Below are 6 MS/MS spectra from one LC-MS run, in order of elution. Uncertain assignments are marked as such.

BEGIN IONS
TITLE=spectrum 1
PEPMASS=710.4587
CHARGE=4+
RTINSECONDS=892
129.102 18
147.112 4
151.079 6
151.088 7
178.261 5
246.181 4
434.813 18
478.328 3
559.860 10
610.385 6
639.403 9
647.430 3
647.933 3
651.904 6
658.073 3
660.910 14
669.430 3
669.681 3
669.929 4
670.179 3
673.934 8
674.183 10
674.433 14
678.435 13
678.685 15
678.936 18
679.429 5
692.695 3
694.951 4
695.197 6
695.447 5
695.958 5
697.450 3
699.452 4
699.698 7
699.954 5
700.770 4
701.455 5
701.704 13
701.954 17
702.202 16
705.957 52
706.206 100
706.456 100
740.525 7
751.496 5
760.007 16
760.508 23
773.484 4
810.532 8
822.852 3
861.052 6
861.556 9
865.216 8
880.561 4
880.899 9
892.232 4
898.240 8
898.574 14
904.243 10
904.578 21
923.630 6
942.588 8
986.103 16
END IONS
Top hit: AKKRKKKSYTTPKKNKHKRKKVK
Confidence: near certain
Not ruled out: none found
Modifications: none; Mass error: +0.9 ppm; Explained intensity: 67%; Order taken from the database: K3-K6, P12-K13, K14-K16, H17-K21
Assignments:
y1 +K: 147.112
y2 +V: 246.181
y7: 923.630
y10++ +KNK: 647.430
y12++ +PK: 760.007
y13++ +T: 810.532
y14++ +T: 861.052
y15++ +Y: 942.588
y16++ +S: 986.103
y21+++: 880.561
y22++++ +K: 692.695
b6: 740.525
b7++ +K: 434.813
b8++ +S: 478.328
b9++ +Y: 559.860
b10++ +T: 610.385
b11++ +T: 660.910
b13++ +PK: 773.484
b16+++ +KNK: 639.403
b21+++: 865.216
b22+++ +V: 898.240
y1-H2O: 129.102
y12-NH3++: 751.496
b11-H2O++: 651.904
prec-H2O++++: 705.957
prec-NH3++++: 706.206
y10++ 13C: 647.933
prec-NH3++++ 13C: 706.456
y12++ 13C: 760.508
y14++ 13C: 861.556
y21+++ 13C: 880.899
b22+++ 13C: 898.574

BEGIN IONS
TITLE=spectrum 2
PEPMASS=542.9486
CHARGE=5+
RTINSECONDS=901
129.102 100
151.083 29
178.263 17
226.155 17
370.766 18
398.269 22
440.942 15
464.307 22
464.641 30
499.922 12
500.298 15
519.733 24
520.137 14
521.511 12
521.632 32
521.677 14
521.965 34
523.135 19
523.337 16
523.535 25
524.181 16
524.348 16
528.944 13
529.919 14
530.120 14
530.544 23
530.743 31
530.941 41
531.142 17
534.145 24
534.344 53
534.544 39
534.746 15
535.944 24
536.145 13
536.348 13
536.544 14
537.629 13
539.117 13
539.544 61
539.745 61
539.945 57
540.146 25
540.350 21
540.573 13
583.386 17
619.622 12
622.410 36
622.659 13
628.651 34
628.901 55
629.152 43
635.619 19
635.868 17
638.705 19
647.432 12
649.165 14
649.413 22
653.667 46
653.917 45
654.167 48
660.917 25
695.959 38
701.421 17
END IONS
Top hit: AKKRKKKSYTTPKKNKHKRKKV
Confidence: toss-up
Not ruled out: none found
Assignments:
y6++: 398.269
y9++ +KNK: 583.386
y10++ +K: 647.432
y11++ +P: 695.959
y11+++: 464.307
b6++: 370.766
b11+++: 440.942
prec-NH3^5: 539.544
y11+++ 13C: 464.641
prec-NH3^5 13C: 539.745
prec-NH3^5 13C2: 539.945
prec-NH3^5 13C3: 540.146

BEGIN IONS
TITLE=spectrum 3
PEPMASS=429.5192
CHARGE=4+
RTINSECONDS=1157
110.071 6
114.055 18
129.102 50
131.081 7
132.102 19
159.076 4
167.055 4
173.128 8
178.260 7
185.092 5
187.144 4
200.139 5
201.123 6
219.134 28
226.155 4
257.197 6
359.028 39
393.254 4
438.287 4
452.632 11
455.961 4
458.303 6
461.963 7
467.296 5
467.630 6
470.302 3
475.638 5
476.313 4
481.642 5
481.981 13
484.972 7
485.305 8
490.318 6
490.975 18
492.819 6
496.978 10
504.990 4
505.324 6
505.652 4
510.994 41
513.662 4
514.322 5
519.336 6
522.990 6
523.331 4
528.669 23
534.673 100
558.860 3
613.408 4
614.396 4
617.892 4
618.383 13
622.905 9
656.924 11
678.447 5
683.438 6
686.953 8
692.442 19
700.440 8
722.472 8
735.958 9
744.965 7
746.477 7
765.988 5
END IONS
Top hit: (ac)-AASAKKKNKKGKTISL
Confidence: near certain
Not ruled out: none found
Modifications: acetylation on the N-terminus; Mass error: +0.7 ppm; Explained intensity: 47%; Order taken from the database: K7-K9, G11-I14
Assignments:
y1 +L: 132.102
y2 +S: 219.134
y6: 618.383
y7 +K: 746.477
y10++ +KNK: 558.860
y11++ +K: 622.905
y12++ +K: 686.953
y12+++: 458.303
y13++ +A: 722.472
y13+++: 481.981
y14++ +S: 765.988
y14+++: 510.994
y15+++ +A: 534.673
b1 +(ac)-A: 114.055
b2 +A: 185.092
y2-H2O: 201.123
y11-NH3++: 614.396
y12-NH3++: 678.447
internal AS-CO: 131.081
internal AS: 159.076
internal AK: 200.139
internal KK: 257.197

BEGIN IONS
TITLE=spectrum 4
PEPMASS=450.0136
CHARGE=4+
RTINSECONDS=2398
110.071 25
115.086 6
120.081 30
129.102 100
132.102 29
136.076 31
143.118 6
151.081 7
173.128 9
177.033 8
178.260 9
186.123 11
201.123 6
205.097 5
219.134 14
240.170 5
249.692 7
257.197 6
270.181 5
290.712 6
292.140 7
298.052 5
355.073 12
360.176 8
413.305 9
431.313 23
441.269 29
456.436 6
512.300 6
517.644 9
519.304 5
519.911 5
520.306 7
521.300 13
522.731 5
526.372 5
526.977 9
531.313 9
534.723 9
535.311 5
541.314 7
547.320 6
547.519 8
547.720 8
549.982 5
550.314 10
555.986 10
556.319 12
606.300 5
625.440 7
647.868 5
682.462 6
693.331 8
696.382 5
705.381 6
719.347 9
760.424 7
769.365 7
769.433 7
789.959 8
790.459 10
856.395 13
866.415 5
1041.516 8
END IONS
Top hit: KKVGIVGKYGTRYGASL
Confidence: very likely
Not ruled out: none found
Modifications: none; Mass error: -3.1 ppm; Explained intensity: 38%; Order taken from the database: V3-I5, K8-A15
Assignments:
y1 +L: 132.102
y2 +S: 219.134
b2 +KK: 257.197
b2++: 129.102
b5 +VGI: 526.372
b6 +V: 625.440
b7 +G: 682.462
b15++: 789.959
b15+++: 526.977
b16+++ +S: 555.986
y2-H2O: 201.123
b2-NH3: 240.170
internal VGI: 270.181
imm(Y): 136.076
b16+++ 13C: 556.319
b15++ 13C: 790.459

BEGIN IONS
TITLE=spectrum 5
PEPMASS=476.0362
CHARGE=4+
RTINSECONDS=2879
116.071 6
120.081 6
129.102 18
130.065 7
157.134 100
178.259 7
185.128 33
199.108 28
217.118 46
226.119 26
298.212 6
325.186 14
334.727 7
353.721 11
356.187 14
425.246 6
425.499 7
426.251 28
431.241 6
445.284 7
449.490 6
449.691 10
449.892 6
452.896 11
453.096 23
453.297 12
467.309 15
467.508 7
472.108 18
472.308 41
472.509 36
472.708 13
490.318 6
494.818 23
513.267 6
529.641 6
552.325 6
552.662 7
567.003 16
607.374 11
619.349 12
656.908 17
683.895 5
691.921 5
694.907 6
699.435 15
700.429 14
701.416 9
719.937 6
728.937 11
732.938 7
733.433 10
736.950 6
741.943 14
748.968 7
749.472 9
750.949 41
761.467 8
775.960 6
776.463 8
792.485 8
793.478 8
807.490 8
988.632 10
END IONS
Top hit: ALLVRYTKKVPQVSTPT
Confidence: very likely
Not ruled out: none found
Modifications: none; Mass error: +0.6 ppm; Explained intensity: 30%; Order taken from the database: A1-L2, V4-Q12, P16-T17
Assignments:
y2 +PT: 217.118
b2 +AL: 185.128
b3 +L: 298.212
b12++: 699.435
b13++ +V: 748.968
b14++ +S: 792.485
y2-H2O: 199.108
a2: 157.134
internal VPQ: 325.186
internal PQVST: 513.267
b13++ 13C: 749.472

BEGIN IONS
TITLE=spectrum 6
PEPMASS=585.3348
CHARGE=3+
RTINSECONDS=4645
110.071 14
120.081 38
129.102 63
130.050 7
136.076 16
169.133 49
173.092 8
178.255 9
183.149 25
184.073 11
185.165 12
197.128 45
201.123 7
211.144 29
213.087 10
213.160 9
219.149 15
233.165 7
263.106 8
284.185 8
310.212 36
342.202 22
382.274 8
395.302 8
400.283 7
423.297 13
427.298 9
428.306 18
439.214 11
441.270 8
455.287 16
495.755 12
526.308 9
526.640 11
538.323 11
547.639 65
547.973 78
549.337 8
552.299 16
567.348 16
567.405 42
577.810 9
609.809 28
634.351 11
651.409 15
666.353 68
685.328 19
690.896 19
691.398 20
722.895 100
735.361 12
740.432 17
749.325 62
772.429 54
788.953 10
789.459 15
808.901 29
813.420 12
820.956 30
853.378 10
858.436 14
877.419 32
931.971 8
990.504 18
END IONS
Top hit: LPVILDIIKGEM(ox)SRPG
Confidence: near certain
Not ruled out: none found
Modifications: oxidation on M12; Mass error: +1.0 ppm; Explained intensity: 63%; Order taken from the database: G10-R14, P15-G16
Assignments:
y2 +PG: 173.092
y7: 749.325
y8 +K: 877.419
y8++: 439.214
y9 +I: 990.504
y9++: 495.755
y10++ +I: 552.299
y11++ +D: 609.809
y12++ +L: 666.353
y13++ +I: 722.895
y14++ +V: 772.429
y15++ +P: 820.956
y15+++: 547.639
b2 +LP: 211.144
b3 +V: 310.212
b4 +I: 423.297
b6 +LD: 651.409
y7-CH4SO: 685.328
y8-CH4SO: 813.420
y11-CH4SO++: 577.810
y12-CH4SO++: 634.351
y13-CH4SO++: 690.896
y14-CH4SO++: 740.432
y15-CH4SO++: 788.953
a2: 183.149
a4: 395.302
internal ILD: 342.202
internal VILD: 441.270
internal ILDI: 455.287
internal PVILD: 538.323
y15+++ 13C: 547.973
y13-CH4SO++ 13C: 691.398
y15-CH4SO++ 13C: 789.459

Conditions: In terms of species, the sample is from Homo sapiens. The sample: material: brain tumor tissue; clinical group: medulloblastoma; extract: HLA class II immunoprecipitation (Tü39 and L243). Take into account that no protease digestion was applied to these peptides. Run on Orbitrap Fusion Lumos, fragmented with HCD.